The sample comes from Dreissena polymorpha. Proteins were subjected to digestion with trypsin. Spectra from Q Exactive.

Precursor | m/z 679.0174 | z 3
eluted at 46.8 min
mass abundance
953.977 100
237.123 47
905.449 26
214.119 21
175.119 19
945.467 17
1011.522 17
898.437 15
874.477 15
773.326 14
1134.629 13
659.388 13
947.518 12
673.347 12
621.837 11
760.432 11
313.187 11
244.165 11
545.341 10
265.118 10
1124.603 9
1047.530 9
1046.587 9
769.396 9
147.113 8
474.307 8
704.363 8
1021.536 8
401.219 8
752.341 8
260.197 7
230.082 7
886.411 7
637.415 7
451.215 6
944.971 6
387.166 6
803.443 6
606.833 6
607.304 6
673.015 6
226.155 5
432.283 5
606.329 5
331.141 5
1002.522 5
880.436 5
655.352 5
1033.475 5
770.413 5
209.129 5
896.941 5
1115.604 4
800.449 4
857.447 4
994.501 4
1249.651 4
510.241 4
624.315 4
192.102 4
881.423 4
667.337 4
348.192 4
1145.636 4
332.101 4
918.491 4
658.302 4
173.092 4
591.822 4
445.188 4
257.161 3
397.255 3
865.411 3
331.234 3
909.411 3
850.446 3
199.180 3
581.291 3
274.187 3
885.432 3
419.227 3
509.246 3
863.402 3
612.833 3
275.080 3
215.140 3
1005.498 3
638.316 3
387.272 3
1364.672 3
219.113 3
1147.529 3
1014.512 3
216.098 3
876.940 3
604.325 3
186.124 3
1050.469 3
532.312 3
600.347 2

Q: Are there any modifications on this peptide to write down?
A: Nope.

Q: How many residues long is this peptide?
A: It has 18 residues.

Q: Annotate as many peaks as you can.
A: 175.12: y1; 274.19: y2; 387.27: y3; 474.31: y4; 545.34: y5; 659.39: y6; 760.43: y7; 874.48: y8; 1021.54: y9; 1134.63: y10; 1249.65: y11; 1364.67: y12; 876.94: y15++; 905.45: y16++; 953.98: y17++; 226.16: b2; 451.22: b8++; 1014.51: b9; 581.29: b10++; 638.32: b11++; 881.42: b16++; 257.16: y2-NH3; 857.45: y8-NH3; 896.94: y16-NH3++; 944.97: y17-H2O++; 945.47: y17-NH3++; 209.13: b2-NH3; 673.02: p-H2O+++; 673.35: p-NH3+++; 216.10: int. NT; 658.30: int. PGMTRD

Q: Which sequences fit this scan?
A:
1. KPGMTRDDLFNTNASIVR [99%]
Probably co-isolated: VNVVFADKEIPK/2 at m/z 679.89, with 147.11: y1; 214.12: b2; 244.17: y2; 313.19: b3; 800.45: y7; 947.52: y8; 1002.52: b9; 1046.59: y9; 1115.60: b10